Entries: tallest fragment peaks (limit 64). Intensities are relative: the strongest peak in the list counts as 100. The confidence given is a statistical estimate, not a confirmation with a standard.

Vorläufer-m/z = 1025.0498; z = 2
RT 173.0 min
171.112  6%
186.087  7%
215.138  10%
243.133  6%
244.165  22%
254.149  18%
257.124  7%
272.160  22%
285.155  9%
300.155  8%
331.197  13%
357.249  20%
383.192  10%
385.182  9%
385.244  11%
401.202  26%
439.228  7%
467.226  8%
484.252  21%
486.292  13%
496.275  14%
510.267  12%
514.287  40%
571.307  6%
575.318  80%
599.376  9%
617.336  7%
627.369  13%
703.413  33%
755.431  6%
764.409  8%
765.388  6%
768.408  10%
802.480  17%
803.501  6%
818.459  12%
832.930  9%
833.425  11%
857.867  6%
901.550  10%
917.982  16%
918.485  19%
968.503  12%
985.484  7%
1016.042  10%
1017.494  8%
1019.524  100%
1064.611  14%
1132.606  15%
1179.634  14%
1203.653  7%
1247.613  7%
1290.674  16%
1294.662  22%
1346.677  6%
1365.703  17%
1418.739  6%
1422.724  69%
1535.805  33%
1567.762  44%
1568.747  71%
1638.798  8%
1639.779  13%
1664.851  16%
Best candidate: ITGLELGADDYVVKPFSPK
Estimated probability: 0.99
Modifications: none; Elemental formula: C95H149N21O29; Calculated mass: 2048.0830 Da; Precursor error: +1.0 ppm; Intensity explained: 62%; Bonds covered: 16 of 18; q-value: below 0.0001; Observed mass: 2048.085 Da; Order not fixed by the main ion series: P15-F16, P18-K19
Assigned peaks: [(575.32, "y(5)"), (1422.72, "y(13)"), (514.29, "b(5)"), (703.41, "y(6)"), (1535.81, "y(14)"), (401.20, "int(TGLE)"), (1294.66, "y(11)"), (244.17, "y(2)"), (272.16, "b(3)"), (357.25, "a(4)"), (918.49, "y(17)^2 isotope"), (254.15, "b(3)-H2O"), (1365.70, "y(12)"), (802.48, "y(7)"), (1664.85, "y(15)"), (917.98, "y(17)^2"), (1064.61, "y(9)"), (1179.63, "y(10)"), (496.28, "b(5)-H2O"), (486.29, "a(5)"), (331.20, "y(3)"), (627.37, "b(6)"), (968.50, "y(18)^2"), (385.24, "b(4)"), (833.43, "y(15)^2 isotope"), (215.14, "b(2)"), (768.41, "y(14)^2"), (901.55, "y(8)"), (1016.04, "precursor-H2O^2"), (599.38, "a(6)"), (832.93, "y(15)^2"), (300.16, "int(GLE)"), (1247.61, "b(12)"), (985.48, "b(10)"), (171.11, "int(GL)"), (1346.68, "b(13)"), (755.43, "b(8)"), (243.13, "int(LE)")]

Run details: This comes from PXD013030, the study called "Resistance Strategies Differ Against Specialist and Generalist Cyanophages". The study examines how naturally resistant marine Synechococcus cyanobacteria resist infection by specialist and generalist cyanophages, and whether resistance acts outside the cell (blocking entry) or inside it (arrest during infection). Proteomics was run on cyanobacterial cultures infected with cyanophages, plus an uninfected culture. The sample was digested using trypsin. The spectra come from Q Exactive, and fragmentation was by HCD.